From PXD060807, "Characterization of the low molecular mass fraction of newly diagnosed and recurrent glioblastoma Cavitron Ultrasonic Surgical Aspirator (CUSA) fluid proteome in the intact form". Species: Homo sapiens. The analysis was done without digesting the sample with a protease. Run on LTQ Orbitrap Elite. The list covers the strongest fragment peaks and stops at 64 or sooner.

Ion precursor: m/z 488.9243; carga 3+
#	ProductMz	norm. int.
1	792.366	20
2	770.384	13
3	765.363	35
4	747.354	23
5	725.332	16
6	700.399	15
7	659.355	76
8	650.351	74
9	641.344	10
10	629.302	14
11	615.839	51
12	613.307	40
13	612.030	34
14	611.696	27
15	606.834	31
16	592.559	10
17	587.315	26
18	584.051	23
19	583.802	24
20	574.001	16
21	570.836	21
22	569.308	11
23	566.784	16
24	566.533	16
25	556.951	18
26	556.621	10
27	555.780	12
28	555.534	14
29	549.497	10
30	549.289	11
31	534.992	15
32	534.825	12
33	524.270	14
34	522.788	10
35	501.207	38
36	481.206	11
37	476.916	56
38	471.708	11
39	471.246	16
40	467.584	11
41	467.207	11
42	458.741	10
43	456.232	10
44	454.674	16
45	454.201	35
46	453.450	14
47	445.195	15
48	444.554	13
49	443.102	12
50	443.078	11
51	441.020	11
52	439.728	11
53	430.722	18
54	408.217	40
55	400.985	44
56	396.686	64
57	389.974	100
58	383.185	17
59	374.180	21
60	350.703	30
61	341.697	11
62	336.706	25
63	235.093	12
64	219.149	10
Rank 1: IRETSLDTKSVSE
Match confidence: almost certain
Modified residues: none; Chemical formula: C60H105N17O25; Bonds covered: 7 of 12; Source protein: Glial fibrillary acidic protein (GFAP, P14136); Residues: 389-401; Species: Homo sapiens; Observed mass: 1463.751 Da; Residues the ladder does not order: I1-S5, S10-V11
Peak annotations: 235.093 is y2, 341.697 is b6-H2O²⁺, 350.703 is b6²⁺, 374.180 is y7-H2O²⁺, 383.185 is y7²⁺, 408.217 is b7²⁺, 430.722 is y8-H2O²⁺, 439.728 is y8²⁺, 458.741 is b8²⁺, 522.788 is b9²⁺, 549.289 is y5, 569.308 is b5-H2O, 587.315 is b5, 606.834 is b11-H2O²⁺, 615.839 is b11²⁺, 650.351 is b12-H2O²⁺, 659.355 is b12²⁺, 700.399 is b6, 747.354 is y7-H2O, 765.363 is y7